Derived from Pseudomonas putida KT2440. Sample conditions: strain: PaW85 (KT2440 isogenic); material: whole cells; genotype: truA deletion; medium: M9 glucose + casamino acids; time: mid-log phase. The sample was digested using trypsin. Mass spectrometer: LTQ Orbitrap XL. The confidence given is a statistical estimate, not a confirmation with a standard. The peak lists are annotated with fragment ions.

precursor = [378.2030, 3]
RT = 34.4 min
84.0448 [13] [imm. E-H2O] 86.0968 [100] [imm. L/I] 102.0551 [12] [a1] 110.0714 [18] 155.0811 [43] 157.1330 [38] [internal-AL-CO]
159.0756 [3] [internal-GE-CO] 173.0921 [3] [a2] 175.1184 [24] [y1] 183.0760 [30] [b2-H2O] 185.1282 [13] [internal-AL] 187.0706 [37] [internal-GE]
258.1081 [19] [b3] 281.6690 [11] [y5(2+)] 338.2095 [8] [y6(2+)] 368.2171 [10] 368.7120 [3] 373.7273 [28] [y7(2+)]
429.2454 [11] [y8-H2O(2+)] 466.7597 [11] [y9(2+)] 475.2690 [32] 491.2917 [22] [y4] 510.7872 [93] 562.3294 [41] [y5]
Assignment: EAGEALATSKR
P(correct): 0.99
Modifications: none
Elemental formula: C46H81N15O18
Bonds covered: 7 of 10
Precursor neutral mass: 1131.587 Da
Order taken from the database: E1-A2, T8-K10